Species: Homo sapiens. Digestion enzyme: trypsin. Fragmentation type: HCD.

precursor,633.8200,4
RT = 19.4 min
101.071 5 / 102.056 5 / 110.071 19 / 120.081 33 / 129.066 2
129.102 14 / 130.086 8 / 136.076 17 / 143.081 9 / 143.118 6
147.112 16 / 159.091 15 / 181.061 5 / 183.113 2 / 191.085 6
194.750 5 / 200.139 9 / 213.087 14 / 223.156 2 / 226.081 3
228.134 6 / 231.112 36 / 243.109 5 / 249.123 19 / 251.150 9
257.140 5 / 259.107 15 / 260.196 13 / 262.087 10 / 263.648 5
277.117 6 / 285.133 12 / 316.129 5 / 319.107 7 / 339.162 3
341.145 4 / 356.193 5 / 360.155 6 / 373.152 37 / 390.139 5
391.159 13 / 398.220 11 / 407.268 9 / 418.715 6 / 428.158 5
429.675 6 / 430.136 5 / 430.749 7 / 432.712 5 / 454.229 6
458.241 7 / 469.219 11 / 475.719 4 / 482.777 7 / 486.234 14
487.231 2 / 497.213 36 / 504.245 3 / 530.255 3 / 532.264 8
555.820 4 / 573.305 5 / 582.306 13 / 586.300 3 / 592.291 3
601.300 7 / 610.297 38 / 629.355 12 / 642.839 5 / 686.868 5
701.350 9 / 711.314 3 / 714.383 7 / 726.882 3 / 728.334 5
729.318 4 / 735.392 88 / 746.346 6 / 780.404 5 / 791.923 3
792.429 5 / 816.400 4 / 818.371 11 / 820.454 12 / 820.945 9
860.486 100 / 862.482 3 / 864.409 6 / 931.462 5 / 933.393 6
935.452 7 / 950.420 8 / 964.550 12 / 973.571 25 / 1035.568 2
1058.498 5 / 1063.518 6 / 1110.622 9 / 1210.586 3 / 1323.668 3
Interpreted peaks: 860.49 [y(7)], 735.39 [y(12)^2+], 610.30 [internal PDFHI], 373.15 [b(3)-H2O], 497.21 [internal PDFH], 120.08 [immonium F], 973.57 [y(8)], 249.12 [a(2)], 110.07 [immonium H], 147.11 [y(1)], 259.11 [b(2)-H2O], 213.09 [internal PD], 129.10 [y(1)-H2O], 486.23 [b(4)-H2O], 391.16 [b(3)], 260.20 [y(2)], 820.45 [y(14)^2+], 285.13 [internal FH], 629.36 [y(10)^2+], 398.22 [internal FHI], 262.09 [internal NM[Oxidation]], 251.15 [internal HI], 200.14 [internal NL-CO], 407.27 [y(3)], 1110.62 [y(9)], 950.42 [b(8)], 130.09 [y(1)-NH3], 458.24 [y(11)^3+], 319.11 [internal NM[Oxidation]G], 714.38 [internal PENLFL], 601.30 [internal PENLF], 430.75 [y(7)^2+], 746.35 [b(6)], 1063.52 [b(18)^2+], 228.13 [internal NL], 454.23 [internal IPEN], 277.12 [b(2)], 360.16 [internal PDF], 933.39 [b(8)-NH3], 102.06 [a(1)], 728.33 [b(6)-H2O], 257.14 [internal FH-CO], 101.07 [immonium Q], 356.19 [internal NLQ], 792.43 [y(13)^2+ isotope], 686.87 [y(11)^2+], 243.11 [internal QN], 341.15 [internal PEN], 729.32 [b(6)-NH3], 555.82 [y(9)^2+], 791.92 [y(13)^2+], 726.88 [y(12)-NH3^2+], 504.25 [b(4)], 223.16 [internal HI-CO]
Proposed sequence: EFNLQNM[Oxidation]GLPDFHIPENLFLK
Confidence: secure
Calculated monoisotopic mass: 2531.2519 Da; Precursor error: -0.4 ppm; Share of listed intensity explained: 71%; Backbone bonds with an ion: 15 of 20; Source protein: Apolipoprotein B-100 (APOB, P04114); Location: 1260-1280; Measured neutral mass: 2531.251 Da; Order not shown by the fragments: E1-F2, Q5-N6, P15-L18